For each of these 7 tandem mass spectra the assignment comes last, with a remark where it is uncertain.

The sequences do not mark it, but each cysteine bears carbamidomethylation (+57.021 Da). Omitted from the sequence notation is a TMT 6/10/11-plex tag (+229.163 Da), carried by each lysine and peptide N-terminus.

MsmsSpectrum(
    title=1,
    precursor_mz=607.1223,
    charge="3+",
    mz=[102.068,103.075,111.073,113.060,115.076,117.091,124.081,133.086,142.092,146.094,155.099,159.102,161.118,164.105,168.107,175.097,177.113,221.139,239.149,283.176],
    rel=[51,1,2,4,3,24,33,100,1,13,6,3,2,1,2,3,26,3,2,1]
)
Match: unassigned

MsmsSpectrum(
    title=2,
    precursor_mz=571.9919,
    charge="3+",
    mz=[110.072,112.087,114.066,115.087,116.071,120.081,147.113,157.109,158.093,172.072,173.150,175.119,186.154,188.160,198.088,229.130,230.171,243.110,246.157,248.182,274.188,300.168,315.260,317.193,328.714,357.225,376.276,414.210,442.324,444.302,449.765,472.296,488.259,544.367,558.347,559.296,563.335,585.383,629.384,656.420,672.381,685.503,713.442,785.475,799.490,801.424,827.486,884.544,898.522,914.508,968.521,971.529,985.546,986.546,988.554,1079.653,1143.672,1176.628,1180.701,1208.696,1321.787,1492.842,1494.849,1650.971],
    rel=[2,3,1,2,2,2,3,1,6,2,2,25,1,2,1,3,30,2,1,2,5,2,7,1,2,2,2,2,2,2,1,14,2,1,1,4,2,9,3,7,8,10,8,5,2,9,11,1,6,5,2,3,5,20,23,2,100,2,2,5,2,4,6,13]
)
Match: not identified

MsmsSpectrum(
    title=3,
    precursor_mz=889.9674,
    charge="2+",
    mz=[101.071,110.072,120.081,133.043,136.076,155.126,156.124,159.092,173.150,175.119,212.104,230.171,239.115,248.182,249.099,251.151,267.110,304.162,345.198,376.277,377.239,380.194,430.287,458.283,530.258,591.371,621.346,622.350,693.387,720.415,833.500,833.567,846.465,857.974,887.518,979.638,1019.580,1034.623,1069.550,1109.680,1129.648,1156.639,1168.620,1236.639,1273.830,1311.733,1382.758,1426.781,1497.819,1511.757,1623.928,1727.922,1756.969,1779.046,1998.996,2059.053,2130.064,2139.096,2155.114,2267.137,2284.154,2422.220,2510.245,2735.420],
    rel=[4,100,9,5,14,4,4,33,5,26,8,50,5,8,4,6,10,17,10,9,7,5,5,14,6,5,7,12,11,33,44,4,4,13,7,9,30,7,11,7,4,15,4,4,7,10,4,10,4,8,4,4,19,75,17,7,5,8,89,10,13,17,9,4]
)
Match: no reliable match

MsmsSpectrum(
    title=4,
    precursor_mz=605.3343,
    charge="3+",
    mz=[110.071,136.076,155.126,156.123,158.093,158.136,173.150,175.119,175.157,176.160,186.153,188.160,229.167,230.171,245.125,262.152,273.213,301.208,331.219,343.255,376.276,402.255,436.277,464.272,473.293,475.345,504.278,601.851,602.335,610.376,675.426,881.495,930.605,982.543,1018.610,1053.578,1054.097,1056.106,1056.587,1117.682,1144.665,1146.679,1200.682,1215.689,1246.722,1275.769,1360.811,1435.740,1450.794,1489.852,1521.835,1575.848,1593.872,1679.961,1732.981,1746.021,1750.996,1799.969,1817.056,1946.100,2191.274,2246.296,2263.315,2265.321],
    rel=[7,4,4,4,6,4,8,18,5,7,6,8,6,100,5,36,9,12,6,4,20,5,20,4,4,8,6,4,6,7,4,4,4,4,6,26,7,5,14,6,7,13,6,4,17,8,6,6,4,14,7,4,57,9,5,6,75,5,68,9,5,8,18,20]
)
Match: unassigned

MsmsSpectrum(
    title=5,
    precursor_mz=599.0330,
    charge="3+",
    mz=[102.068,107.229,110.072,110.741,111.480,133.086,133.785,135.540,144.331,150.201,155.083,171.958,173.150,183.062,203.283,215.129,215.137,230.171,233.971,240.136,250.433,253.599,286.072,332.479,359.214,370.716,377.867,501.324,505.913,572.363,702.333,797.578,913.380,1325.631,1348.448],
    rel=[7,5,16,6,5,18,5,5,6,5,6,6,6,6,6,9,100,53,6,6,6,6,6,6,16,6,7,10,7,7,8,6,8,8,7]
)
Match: no reliable match

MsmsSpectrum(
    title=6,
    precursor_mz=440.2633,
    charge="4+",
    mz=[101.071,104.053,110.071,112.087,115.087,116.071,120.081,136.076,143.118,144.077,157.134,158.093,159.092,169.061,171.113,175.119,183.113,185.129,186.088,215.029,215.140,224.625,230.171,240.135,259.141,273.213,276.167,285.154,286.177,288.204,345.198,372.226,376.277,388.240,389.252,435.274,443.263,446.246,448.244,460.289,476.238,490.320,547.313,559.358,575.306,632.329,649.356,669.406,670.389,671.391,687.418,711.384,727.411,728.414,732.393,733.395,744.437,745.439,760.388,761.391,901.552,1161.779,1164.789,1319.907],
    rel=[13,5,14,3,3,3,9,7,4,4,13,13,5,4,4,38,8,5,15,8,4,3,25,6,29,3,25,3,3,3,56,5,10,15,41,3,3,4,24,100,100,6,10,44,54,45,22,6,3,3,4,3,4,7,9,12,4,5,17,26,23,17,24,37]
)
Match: unknown

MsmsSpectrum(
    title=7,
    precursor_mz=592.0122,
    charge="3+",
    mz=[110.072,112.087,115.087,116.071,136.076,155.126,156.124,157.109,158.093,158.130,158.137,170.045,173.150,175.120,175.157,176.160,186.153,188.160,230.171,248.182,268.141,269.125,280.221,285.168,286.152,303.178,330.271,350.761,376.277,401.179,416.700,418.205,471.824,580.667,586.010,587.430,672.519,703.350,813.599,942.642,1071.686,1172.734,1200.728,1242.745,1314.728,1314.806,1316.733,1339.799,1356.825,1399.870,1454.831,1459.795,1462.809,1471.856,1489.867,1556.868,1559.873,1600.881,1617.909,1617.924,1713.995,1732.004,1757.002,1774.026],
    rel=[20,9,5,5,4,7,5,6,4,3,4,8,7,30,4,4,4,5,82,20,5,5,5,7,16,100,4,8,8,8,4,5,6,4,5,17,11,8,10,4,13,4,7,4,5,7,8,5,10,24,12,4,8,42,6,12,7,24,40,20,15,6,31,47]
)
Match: KLLEEERDQR
Match probability: 0.99
Monoisotopic mass: 1773.0150 Da | Precursor error: -0.2 ppm
Fragment matches:
* 112.087 = R-NH3 immonium
* 157.109 = y1-H2O+
* 158.093 = y1-NH3+
* 175.120 = y1+
* 230.171 = whole tag
* 285.168 = y2-H2O+
* 286.152 = y2-NH3+
* 303.178 = y2+
* 350.761 = b2++
* 401.179 = y3-NH3+
* 416.700 = y6++
* 418.205 = y3+
* 471.824 = b4++
* 586.010 = p-H2O+++
* 587.430 = b1+
* 672.519 = a2+
* 703.350 = y5+
* 813.599 = b3+
* 942.642 = b4+
* 1071.686 = b5+
* 1172.734 = a6+
* 1200.728 = b6+
* 1339.799 = b7-NH3+
* 1356.825 = b7+
* 1454.831 = b8-NH3+
* 1471.856 = b8+
* 1774.026 = p+

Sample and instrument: The sample analysed here came from Homo sapiens. The proteins had been digested by trypsin. Mass spectrometer used: Q Exactive HF-X. Processing: isotope clusters collapsed and converted to charge 1; other peaks left as measured.